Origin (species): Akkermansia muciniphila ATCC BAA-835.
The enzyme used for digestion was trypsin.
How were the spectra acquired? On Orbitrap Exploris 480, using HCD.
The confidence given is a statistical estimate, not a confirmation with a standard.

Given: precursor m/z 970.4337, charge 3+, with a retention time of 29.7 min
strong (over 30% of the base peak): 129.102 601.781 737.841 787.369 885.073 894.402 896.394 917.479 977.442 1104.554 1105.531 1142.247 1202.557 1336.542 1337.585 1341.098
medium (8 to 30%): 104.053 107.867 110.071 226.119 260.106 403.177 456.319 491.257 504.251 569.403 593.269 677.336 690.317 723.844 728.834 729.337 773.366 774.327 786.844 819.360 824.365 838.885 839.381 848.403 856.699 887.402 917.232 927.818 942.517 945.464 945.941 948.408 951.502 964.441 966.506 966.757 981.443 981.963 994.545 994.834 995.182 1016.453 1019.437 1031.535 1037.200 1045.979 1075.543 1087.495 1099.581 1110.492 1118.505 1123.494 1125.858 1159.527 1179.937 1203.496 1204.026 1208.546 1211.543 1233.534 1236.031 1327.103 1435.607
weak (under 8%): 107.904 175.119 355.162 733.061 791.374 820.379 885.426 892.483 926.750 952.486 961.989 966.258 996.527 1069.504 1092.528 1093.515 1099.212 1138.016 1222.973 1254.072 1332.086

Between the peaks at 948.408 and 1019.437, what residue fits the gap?
gap=71.029; residue=alanine (A); residue mass=71.037

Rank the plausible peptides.
* RMDELQTAFSGTHVCDVAEEADSQNR: confident

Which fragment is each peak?
1336.542 [y(12)]; 896.394 [b(16)++]; 787.369 [b(14)++]; 737.841 [b(13)++]; 1019.437 [y(9)]; 110.071 [immonium H]; 504.251 [y(4)]; 964.441 [parent-H2O+++]; 945.941 [b(17)++]; 948.408 [y(8)]; 1435.607 [y(13)]; 786.844 [y(14)++]; 819.360 [y(7)]; 773.366 [b(6)]; 839.381 [b(15)++ isotope]; 981.443 [b(18)++]; 1118.505 [y(10)]; 945.464 [b(8)]; 104.053 [immonium M]; 1233.534 [y(11)]; 729.337 [b(13)-NH3++]; 690.317 [y(6)]; 1110.492 [b(20)++]; 403.177 [b(3)]; 887.402 [b(16)-H2O++]; 1045.979 [b(19)++]; 728.834 [b(13)-H2O++]; 838.885 [b(15)++]; 1092.528 [b(9)]; 175.119 [y(1)]; 1254.072 [y(23)++]

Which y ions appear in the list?
y1, y4, y6, y7, y8, y9, y10, y11, y12, y13, y14 and y23.

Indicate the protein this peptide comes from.
tRNA-2-methylthio-N(6)-dimethylallyladenosine synthase (miaB, B2UQE7), residues 124 to 149.

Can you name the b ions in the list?
b3, b6, b8, b9, b13, b14, b15, b16, b17, b18, b19 and b20.